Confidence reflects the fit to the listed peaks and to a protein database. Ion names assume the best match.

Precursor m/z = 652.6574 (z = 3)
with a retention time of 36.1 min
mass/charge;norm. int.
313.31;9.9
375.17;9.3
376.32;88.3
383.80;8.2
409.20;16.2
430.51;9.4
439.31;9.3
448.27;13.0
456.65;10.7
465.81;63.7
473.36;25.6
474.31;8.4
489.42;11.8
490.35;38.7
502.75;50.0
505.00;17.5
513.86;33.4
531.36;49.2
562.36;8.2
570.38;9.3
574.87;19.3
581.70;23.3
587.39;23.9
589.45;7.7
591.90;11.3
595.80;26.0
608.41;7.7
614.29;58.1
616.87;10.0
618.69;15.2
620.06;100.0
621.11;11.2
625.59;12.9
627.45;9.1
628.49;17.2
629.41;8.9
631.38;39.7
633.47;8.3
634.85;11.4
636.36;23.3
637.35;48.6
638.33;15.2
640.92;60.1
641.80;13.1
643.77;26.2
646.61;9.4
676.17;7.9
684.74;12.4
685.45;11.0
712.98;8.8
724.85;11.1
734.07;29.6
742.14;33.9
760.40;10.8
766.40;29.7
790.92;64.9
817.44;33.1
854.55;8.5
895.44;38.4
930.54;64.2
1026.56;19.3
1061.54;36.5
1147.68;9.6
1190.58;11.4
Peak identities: 376.32 = y1+, 383.80 = y4++, 409.20 = b9++, 448.27 = y5++, 465.81 = b10++, 473.36 = y2-NH3+, 474.31 = y2-NH3+ 13C, 490.35 = y2+, 513.86 = y6++, 531.36 = b11++, 570.38 = y7++, 589.45 = b5+, 595.80 = b12++, 627.45 = y9++, 637.35 = y3+, 638.33 = y3+ 13C, 676.17 = y11-NH3++, 685.45 = b7-H2O+, 712.98 = y12++, 724.85 = b14-H2O++, 734.07 = b14++, 760.40 = b8+, 766.40 = y4+, 790.92 = b15++, 817.44 = b9+, 895.44 = y5+, 930.54 = b10+, 1026.56 = y6+, 1061.54 = b11+, 1190.58 = b12+
Suggested sequence: (tmt)-ASSGGGGGGLMEEM(ox)NK(tmt), probability 0.99
Mods: a TMT 6/10/11-plex tag on the N-terminus, oxidation on M14 and a TMT 6/10/11-plex tag on K16
Calculated monoisotopic mass: 1954.9494 Da
Intensity explained: 54%
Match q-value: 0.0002
Source protein: Ena/VASP-like protein (EVL, Q9UI08)
Protein positions: 258-273
Precursor neutral mass: 1954.950 Da
Stretches of unproven order: A1-G4

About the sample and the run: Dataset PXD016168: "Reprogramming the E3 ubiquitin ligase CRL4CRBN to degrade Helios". The sample comes from Homo sapiens. Recorded for this sample: run type: fraction series; strain: Jurkat; material: cells; health: T-cell acute lymphoblastic leukemia cell line; time: 4 hours; tmt channels: vehicle (DMSO) x3, ALV1 1 µM, ALV2 1 µM; fraction: 9. The digesting enzyme was trypsin. Instrument used: Orbitrap Fusion Lumos. Fragmentation used: CID. Fragment masses are of low resolution, good to about 0.5 m/z.